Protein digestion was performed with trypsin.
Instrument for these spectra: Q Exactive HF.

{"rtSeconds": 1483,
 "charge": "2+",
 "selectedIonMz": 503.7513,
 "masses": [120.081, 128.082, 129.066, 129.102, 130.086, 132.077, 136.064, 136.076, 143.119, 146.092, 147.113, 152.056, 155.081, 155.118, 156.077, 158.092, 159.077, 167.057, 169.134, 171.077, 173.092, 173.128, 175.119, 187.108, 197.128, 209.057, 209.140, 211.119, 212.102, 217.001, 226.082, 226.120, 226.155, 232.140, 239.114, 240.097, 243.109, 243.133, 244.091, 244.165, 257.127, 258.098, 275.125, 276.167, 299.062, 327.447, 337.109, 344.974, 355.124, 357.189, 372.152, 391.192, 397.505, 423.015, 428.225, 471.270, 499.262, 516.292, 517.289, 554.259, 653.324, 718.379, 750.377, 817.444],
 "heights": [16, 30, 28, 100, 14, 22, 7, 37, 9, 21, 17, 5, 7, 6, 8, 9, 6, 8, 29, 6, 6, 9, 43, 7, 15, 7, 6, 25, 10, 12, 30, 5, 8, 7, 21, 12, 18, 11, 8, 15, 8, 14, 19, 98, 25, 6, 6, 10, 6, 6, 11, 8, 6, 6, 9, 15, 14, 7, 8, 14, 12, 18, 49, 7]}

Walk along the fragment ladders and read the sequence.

The neutral mass is 1005.488 Da for the 2+ precursor at m/z 503.7513.

The y series is read from the C-terminus and starts from water plus a proton (19.018):
y1 175.119: +156.101 = R
y2 276.167: +101.048 = T
y3 391.192: +115.025 = D
y4 554.259: +163.067 = Y
y5 653.324: +99.065 = V
y6 750.377: +97.053 = P
Subtracting the last y ion from MH+: 256.12 = maybe Q + Q

Result: {256.12}PVYDTR, incomplete where a mass is shown.

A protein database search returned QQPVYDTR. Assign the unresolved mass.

QQ weighs 256.117, for the gap of 256.12.
Peptide mass: 1005.488 Da (calculated).

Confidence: 99%
Ion assignments:
136.076: imm Y
158.092: y1-NH3
175.119: y1
239.114: b2-H2O
240.097: b2-NH3
257.127: b2
276.167: y2
391.192: y3
554.259: y4
653.324: y5
750.377: y6